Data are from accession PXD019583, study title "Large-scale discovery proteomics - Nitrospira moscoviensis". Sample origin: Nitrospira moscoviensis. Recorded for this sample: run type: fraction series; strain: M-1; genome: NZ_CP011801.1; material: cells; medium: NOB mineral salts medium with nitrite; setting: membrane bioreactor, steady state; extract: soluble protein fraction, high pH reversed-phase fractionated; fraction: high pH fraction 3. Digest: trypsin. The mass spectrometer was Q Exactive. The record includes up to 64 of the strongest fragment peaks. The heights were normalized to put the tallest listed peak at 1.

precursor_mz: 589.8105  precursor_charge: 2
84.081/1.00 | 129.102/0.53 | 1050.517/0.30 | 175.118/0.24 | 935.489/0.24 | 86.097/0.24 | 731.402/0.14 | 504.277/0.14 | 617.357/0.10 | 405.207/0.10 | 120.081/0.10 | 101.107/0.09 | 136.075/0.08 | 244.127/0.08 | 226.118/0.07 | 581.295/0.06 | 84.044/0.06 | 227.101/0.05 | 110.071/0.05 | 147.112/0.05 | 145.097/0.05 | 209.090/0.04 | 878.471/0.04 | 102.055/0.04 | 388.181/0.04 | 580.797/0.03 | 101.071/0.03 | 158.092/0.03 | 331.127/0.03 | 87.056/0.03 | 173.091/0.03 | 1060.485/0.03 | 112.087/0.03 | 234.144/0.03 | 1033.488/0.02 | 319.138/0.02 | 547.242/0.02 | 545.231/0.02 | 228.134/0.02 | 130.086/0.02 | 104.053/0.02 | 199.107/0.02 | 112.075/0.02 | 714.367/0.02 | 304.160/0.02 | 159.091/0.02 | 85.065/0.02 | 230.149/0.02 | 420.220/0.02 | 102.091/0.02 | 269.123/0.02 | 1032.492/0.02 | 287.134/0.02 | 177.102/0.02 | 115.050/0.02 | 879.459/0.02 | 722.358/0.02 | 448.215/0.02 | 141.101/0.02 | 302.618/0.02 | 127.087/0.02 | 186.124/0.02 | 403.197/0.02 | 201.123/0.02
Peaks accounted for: 175.118 [y1]; 304.160 [y2]; 405.207 [y3]; 504.277 [y4]; 617.357 [y5]; 731.402 [y6]; 878.471 [y7]; 935.489 [y8]; 1050.517 [y9]; 244.127 [b2]; 448.215 [b4]; 158.092 [y1-NH3]; 287.134 [y2-NH3]; 388.181 [y3-NH3]; 1033.488 [y9-NH3]; 226.118 [b2-H2O]; 227.101 [b2-NH3]; 545.231 [b5-NH3]; 101.107 [a1]; 420.220 [a4]; 581.295 [precursor-NH3 2+]; 201.123 [int(VT)]; 228.134 [int(NL)]; 319.138 [int(GFN)]; 84.044 [Imm-E-H2O]; 84.081 [Imm-K-NH3]; 86.097 [Imm-L/I]; 87.056 [Imm-N]; 102.055 [Imm-E]; 112.087 [Imm-R-NH3]; 120.081 [Imm-F]
Suggested sequence: KDGFNLVTER - firm
Mods: none | Chemical formula: C51H83N15O17 | Calculated mass: 1177.6091 Da | Precursor error: -2.3 ppm | Matched intensity: 71% | Bond coverage: 9 of 9 | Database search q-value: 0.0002 | Order not shown by the fragments: none